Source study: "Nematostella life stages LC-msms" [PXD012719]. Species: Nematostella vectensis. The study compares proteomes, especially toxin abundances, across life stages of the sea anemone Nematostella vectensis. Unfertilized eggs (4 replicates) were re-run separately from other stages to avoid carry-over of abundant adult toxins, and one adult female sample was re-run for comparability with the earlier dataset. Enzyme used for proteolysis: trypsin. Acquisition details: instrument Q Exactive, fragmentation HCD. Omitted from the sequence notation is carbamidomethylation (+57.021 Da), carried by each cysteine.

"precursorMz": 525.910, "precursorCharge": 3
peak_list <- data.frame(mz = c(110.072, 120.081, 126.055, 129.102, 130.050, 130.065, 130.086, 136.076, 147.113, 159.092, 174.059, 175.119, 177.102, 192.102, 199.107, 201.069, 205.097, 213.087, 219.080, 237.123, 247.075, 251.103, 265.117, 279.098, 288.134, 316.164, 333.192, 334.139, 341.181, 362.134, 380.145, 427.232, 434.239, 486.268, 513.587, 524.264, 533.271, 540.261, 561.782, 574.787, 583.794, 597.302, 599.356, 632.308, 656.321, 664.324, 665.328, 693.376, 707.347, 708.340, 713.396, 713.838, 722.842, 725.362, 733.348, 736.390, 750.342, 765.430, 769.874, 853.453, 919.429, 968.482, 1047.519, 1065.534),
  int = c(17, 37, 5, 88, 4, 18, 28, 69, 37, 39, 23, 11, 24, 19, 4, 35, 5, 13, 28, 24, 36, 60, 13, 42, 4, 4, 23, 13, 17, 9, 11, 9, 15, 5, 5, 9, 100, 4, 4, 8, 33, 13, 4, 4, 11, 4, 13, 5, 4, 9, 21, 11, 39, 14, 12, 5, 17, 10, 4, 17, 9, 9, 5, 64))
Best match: MDYTPDKQYTWK (prob. 99%)
Monoisotopic mass: 1574.7075 Da | Share of listed intensity explained: 75% | Cleavages seen: 11 of 11 | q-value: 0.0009 | Species: Nematostella vectensis | Termini: one end was not made by the enzyme | Order not fixed by the main ion series: none
Marked peaks: 147.113 [y1] | 333.192 [y2] | 434.239 [y3] | 597.302 [y4] | 725.362 [y5] | 853.453 [y6] | 427.232 [y6++] | 968.482 [y7] | 1065.534 [y8] | 533.271 [y8++] | 583.794 [y9++] | 665.328 [y10++] | 722.842 [y11++] | 247.075 [b2] | 129.102 [y1-H2O] | 130.086 [y1-NH3] | 316.164 [y2-NH3] | 707.347 [y5-H2O] | 708.340 [y5-NH3] | 1047.519 [y8-H2O] | 524.264 [y8-H2O++] | 574.787 [y9-H2O++] | 656.321 [y10-H2O++] | 713.838 [y11-H2O++] | 219.080 [a2] | 199.107 [int(TP)] | 213.087 [int(PD)] | 237.123 [int(YT-CO)] | 251.103 [int(DY-CO)] | 265.117 [int(YT)] | 279.098 [int(DY)] | 288.134 [int(TW)] | 341.181 [int(PDK)] | 362.134 [int(DYT-H2O)] | 380.145 [int(DYT)] | 733.348 [int(PDKQYT)] | 136.076 [immonium Y] | 159.092 [immonium W]